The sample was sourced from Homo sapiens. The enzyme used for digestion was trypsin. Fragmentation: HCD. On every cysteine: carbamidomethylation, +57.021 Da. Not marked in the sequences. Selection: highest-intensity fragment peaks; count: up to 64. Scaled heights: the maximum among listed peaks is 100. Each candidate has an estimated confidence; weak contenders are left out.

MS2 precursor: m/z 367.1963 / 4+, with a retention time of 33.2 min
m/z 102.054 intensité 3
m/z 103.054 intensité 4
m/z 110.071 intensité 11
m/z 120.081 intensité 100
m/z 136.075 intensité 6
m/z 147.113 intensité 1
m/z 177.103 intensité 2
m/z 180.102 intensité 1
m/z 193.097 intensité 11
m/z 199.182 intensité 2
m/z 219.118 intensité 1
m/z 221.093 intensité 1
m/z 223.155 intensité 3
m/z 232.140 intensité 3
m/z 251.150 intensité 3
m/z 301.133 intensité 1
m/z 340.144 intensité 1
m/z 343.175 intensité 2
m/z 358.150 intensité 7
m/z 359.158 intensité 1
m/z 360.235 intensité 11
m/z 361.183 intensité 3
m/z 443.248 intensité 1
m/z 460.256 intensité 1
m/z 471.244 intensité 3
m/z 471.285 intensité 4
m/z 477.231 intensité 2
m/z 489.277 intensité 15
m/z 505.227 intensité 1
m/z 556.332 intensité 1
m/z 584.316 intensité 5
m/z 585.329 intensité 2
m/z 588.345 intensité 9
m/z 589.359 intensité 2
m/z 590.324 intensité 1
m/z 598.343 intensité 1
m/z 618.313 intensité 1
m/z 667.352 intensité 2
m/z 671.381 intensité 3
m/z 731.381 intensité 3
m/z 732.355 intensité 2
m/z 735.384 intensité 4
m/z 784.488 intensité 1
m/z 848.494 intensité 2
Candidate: FGYHIIM(+15.99)VEGRK 99%
Calculated monoisotopic mass: 1464.7548 Da; Precursor error: +0.9 ppm; Backbone bonds with an ion: 7 of 11; Protein's organism: Homo sapiens; Neutral mass: 1464.756 Da; Order not shown by the fragments: F1-H4, G10-R11
Annotated peaks: 102.054 [imm E], 110.071 [imm H], 120.081 [imm F], 136.075 [imm Y], 147.113 [y1], 177.103 [a2], 193.097 [int(GY-CO)], 221.093 [int(GY)], 223.155 [int(HI-CO)], 251.150 [int(HI)], 343.175 [int(EGR)], 358.150 [int(GYH)], 360.235 [y3], 489.277 [y4], 505.227 [b4], 588.345 [y5], 618.313 [b5], 671.381 [y6-CH4SO], 731.381 [b6], 735.384 [y6]